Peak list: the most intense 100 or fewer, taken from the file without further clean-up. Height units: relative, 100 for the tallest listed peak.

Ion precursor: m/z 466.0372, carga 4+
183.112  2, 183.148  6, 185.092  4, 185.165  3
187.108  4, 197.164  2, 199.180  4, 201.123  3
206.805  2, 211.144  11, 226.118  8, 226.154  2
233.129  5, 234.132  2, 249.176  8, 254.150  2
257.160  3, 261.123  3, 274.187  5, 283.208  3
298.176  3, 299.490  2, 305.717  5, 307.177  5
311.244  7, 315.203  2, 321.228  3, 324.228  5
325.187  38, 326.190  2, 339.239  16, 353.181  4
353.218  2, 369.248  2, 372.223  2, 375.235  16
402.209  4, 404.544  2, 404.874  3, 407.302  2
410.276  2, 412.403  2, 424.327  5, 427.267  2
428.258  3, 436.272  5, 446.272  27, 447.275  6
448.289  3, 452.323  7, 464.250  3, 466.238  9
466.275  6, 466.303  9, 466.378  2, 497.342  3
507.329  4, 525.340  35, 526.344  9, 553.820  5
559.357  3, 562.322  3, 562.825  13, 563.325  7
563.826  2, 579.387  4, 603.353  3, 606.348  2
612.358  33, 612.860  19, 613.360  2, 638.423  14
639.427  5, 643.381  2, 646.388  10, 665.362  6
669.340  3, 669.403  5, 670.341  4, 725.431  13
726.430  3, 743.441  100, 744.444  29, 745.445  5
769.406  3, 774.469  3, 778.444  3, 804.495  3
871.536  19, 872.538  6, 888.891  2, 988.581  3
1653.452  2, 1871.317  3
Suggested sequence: SVKPLIVN[Ammonia-loss]GVKPSIATVR (confidence 0.70) or other (confidence 0.30)
Peaks accounted for:
183.112	internal-SI-H2O
183.148	internal-PL-CO
185.092	internal-PS
187.108	b2
201.123	internal-SI
211.144	internal-PL
226.154	internal-KP
257.160	y2-NH3
274.187	y2
298.176	b3-NH3
315.203	b3
324.228	internal-PLI
339.239	internal-KPL
353.181	internal-VN[Ammonia-loss]GV
369.248	b7++
372.223	y7++
375.235	y3
427.267	y8-H2O++
428.258	y4-H2O
436.272	y8++
446.272	y4
447.275	y4 isotope
452.323	internal-KPLI
497.342	a5
507.329	b5-H2O
525.340	b5
526.344	b5 isotope
553.820	y11-H2O++
559.357	y5
562.825	y11++
563.325	y11++ isotope
563.826	y11++ 2nd isotope
603.353	y12-H2O++
612.358	y12++
612.860	y12++ isotope
613.360	y12++ 2nd isotope
638.423	b6
639.427	b6 isotope
643.381	b13-NH3++
646.388	y6
743.441	y7
744.444	y7 isotope
745.445	y7 2nd isotope
871.536	y8
872.538	y8 isotope

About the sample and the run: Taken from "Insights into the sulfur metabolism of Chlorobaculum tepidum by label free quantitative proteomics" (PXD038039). The sample was obtained from Chlorobaculum tepidum TLS. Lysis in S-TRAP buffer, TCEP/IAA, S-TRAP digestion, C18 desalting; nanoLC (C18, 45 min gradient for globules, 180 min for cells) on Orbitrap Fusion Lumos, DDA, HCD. Conditions of this sample: material: whole cell lysate; time: 40 hours post incubation. The proteins had been digested by trypsin. Fragmented using HCD.